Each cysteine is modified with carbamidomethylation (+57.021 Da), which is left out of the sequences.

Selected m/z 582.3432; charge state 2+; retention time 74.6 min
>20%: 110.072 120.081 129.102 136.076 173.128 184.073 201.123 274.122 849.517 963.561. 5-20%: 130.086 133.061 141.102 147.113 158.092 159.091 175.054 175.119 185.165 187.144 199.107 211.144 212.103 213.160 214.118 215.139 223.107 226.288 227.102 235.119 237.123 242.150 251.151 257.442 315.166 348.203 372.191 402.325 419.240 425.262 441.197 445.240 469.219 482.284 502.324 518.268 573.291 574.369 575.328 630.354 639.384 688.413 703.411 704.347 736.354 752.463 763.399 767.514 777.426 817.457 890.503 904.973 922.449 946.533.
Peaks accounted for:
- y1 +K, 147.113
- y4 +LLE, 502.324
- y5 +H, 639.384
- y6 +L, 752.463
- y7 +P, 849.517
- y7(2+), 425.262
- y8 +N, 963.561
- y8(2+), 482.284
- b2 +TV, 201.123
- b3 +N, 315.166
- y1-H2O, 129.102
- y1-NH3, 130.086
- y8-NH3, 946.533
- a2, 173.128
- internal-PLH, 348.203
- internal-PLHLL, 574.369
- internal-PLHLLE, 703.411
- imm(H), 110.072
Call: TVNPLHLLEK
Reliability: very strong, 99%
Calculated monoisotopic mass: 1162.6710 Da
Mass error: +0.7 ppm
Matched intensity: 43%
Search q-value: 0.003
Source protein: C-1-tetrahydrofolate synthase, cytoplasmic (A0A0F7SN47)
Location: 323-332
Neutral mass: 1162.672 Da
Cleavage: one end was not made by the enzyme
Order not shown by the fragments: T1-V2, L7-E9

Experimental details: The origin of the sample is Phaffia rhodozyma. The enzyme used for digestion was trypsin. MS/MS on Q Exactive HF-X, fragmentation by HCD.